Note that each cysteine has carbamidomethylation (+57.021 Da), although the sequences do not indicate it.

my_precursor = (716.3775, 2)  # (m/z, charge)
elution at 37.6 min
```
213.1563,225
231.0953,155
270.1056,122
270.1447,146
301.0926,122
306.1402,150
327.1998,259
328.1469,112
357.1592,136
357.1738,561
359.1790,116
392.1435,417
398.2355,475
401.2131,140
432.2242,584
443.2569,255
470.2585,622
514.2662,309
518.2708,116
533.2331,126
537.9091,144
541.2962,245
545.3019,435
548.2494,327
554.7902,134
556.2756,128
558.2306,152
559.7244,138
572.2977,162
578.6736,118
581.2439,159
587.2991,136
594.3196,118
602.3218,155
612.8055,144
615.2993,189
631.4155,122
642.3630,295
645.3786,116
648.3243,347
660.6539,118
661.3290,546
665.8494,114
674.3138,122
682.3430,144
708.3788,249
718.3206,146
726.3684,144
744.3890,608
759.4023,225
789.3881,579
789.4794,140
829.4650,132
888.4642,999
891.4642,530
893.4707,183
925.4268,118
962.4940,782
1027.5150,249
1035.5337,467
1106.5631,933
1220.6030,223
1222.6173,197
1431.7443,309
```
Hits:
1. DLQIAFATEPGAAK, very high, 99%
Modified residues: none | Monoisotopic mass: 1430.7405 Da | Precursor mass error: -0.1 ppm | Share of listed intensity explained: 27% | Protein match: Zinc-finger pilus regulatory protein ZitP (zitP, A0A0H3CAB7) | Protein's organism: Caulobacter vibrioides | Residues the ladder does not order: D1-L2, P10-K14
Fragment assignments: 962.4940 (y10), 470.2585 (b4), 744.3890 (y8), 357.1738 (b3), 891.4642 (y9), 1431.7443 (prec), 443.2569 (y5), 541.2962 (b5), 759.4023 (b7), 572.2977 (y6), 602.3218 (y12^2), 726.3684 (y8-H2O), 328.1469 (internal-TEP)

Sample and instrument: The material is from Caulobacter vibrioides NA1000. Conditions of this sample: strain: NA1000; medium: PYE. Peptides were generated by digestion with trypsin. MS/MS acquired on timsTOF Pro.